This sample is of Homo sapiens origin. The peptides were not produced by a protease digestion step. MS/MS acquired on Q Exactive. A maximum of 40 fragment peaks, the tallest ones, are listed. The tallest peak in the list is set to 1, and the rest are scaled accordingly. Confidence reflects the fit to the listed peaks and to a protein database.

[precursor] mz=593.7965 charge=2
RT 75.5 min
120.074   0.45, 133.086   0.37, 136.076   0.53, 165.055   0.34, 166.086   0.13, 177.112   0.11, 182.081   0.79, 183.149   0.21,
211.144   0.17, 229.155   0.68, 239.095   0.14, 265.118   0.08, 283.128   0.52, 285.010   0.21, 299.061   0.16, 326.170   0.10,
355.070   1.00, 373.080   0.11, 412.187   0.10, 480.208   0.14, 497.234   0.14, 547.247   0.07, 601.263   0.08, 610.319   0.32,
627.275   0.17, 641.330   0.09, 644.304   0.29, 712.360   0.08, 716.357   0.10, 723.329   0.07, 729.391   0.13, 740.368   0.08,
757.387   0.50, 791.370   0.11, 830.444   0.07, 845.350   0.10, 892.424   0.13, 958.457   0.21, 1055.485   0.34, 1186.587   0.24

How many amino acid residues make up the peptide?
It has 10 residues.

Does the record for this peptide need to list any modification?
Modifications to report: none.

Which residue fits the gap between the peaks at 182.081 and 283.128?
Gap of 101.047 observed, consistent with residue mass 101.048 for threonine (T).

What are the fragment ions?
[(182.08, "y1 +Y"), (283.13, "y2 +T"), (211.14, "b2 +IP"), (610.32, "b6"), (757.39, "b7 +F"), (265.12, "y2-18"), (412.19, "y3-18"), (845.35, "y7-18"), (1055.49, "y9-18"), (740.37, "b7-17"), (183.15, "a2"), (729.39, "a7"), (326.17, "internal PID"), (497.23, "internal PIDGN"), (644.30, "internal PIDGNF"), (136.08, "immonium Y")]

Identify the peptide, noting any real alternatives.
IPIDGNFFTY, 0.99

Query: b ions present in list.
b2, b6 and b7.